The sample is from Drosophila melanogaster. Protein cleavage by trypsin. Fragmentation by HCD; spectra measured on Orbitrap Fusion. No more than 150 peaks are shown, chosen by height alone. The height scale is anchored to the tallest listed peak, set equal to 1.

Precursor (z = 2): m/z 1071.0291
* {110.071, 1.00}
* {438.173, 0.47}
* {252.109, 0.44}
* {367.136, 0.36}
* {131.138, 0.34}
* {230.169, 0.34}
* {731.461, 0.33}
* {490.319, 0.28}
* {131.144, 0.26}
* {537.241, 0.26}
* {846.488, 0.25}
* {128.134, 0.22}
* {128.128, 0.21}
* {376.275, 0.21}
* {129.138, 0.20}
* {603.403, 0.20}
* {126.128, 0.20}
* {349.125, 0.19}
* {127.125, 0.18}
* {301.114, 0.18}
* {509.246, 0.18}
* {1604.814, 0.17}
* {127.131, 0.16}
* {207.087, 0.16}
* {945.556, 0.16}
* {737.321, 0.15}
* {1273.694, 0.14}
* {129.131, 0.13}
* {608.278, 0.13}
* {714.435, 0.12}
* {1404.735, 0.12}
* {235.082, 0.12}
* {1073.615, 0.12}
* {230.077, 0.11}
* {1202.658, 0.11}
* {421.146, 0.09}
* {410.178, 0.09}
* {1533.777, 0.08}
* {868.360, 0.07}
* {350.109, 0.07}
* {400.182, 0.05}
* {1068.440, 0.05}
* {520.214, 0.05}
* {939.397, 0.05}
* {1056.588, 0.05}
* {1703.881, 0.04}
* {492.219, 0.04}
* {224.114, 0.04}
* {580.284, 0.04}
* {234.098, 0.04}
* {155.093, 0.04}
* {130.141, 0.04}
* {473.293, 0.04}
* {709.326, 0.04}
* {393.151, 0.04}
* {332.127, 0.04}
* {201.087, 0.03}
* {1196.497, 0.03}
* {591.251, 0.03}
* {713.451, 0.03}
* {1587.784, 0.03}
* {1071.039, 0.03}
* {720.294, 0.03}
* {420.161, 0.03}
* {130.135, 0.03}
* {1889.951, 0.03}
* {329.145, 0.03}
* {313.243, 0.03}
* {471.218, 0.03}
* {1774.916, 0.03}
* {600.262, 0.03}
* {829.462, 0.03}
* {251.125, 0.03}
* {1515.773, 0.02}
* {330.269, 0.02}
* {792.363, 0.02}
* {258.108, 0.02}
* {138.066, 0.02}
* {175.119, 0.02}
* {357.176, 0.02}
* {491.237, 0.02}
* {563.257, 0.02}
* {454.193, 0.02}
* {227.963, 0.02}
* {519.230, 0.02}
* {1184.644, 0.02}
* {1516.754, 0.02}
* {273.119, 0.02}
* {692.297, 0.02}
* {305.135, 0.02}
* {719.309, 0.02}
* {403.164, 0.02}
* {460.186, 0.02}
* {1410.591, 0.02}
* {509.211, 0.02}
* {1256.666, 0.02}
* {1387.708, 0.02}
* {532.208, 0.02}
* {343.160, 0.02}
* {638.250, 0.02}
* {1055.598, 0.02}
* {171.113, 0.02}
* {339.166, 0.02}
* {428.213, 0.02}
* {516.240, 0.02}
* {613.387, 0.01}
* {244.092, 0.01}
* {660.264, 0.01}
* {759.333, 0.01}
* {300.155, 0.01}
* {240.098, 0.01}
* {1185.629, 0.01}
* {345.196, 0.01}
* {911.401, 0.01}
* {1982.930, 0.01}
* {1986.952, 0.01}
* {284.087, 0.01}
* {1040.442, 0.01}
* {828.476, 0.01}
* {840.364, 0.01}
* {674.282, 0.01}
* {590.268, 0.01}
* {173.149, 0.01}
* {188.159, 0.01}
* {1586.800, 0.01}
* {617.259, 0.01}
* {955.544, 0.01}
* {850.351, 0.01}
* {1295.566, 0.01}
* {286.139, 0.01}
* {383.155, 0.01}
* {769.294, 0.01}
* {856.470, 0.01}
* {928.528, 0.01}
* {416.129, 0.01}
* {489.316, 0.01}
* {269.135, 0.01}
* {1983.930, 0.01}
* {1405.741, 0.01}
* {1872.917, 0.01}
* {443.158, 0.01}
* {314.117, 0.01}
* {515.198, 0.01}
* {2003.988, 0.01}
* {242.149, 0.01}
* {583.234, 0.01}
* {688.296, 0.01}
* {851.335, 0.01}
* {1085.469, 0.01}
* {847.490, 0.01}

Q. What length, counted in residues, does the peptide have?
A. Its length is 17 residues.

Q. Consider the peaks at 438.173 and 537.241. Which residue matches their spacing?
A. With a residue mass of 99.068, valine (V) matches the gap of 99.068.

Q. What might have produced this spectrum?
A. HNDAVAEMAEQVDQLNK(+229.16)
Posterior probability: 98%

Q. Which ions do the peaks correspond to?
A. 110.071 imm(H), 126.128 reporter, 127.125 reporter, 127.131 reporter, 128.128 reporter, 128.134 reporter, 129.131 reporter, 129.138 reporter, 130.135 reporter, 130.141 reporter, 131.138 reporter, 131.144 reporter, 171.113 int AV, 201.087 int AE, 224.114 a2+, 230.077 int ND, 230.169 whole tag, 234.098 b2-H2O+, 235.082 b2-NH3+, 240.098 int EQ-H2O, 242.149 int QL, 244.092 int DQ, 252.109 b2+, 258.108 int EQ, 286.139 int DAV, 300.155 int VAE, 301.114 int NDA, 314.117 int AEM-H2O, 329.145 int AEQ, 332.127 int AEM, 339.166 int EQV-H2O, 343.160 int QVD, 349.125 b3-H2O+, 350.109 b3-NH3+, 357.176 int EQV, 367.136 b3+, 376.275 y1+, 400.182 int NDAV, 403.164 int AEMA, 410.178 a4+, 420.161 b4-H2O+, 421.146 b4-NH3+, 428.213 int AEQV, 438.173 b4+, 460.186 int MAEQ, 471.218 int QVDQ, 473.293 y2-NH3+, 490.319 y2+, 509.246 a5+, 519.230 b5-H2O+, 520.214 b5-NH3+, 537.241 b5+, 580.284 a6+, 590.268 b6-H2O+, 591.251 b6-NH3+, 603.403 y3+, 608.278 b6+, 709.326 a7+, 713.451 y4-H2O+, 714.435 y4-NH3+, 719.309 b7-H2O+, 720.294 b7-NH3+, 731.461 y4+, 737.321 b7+, 828.476 y5-H2O+, 829.462 y5-NH3+, 840.364 a8+, 846.488 y5+, 847.490 y5+ 13C, 850.351 b8-H2O+, 851.335 b8-NH3+, 868.360 b8+, 911.401 a9+, 928.528 y6-NH3+, 939.397 b9+, 945.556 y6+, 1040.442 a10+, 1055.598 y7-H2O+, 1056.588 y7-NH3+, 1068.440 b10+, 1073.615 y7+, 1184.644 y8-H2O+, 1185.629 y8-NH3+, 1196.497 b11+, 1202.658 y8+, 1256.666 y9-NH3+, 1273.694 y9+, 1295.566 b12+, 1387.708 y10-NH3+, 1404.735 y10+, 1405.741 y10+ 13C, 1410.591 b13+, 1515.773 y11-H2O+, 1516.754 y11-NH3+, 1533.777 y11+, 1586.800 y12-H2O+, 1587.784 y12-NH3+, 1604.814 y12+, 1703.881 y13+, 1774.916 y14+, 1872.917 y15-NH3+, 1889.951 y15+, 1986.952 y16-NH3+, 2003.988 y16+

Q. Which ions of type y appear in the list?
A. y1, y2, y3, y4, y5, y6, y7, y8, y9, y10, y11, y12, y13, y14, y15 and y16.

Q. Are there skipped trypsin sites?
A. Missed sites: 0.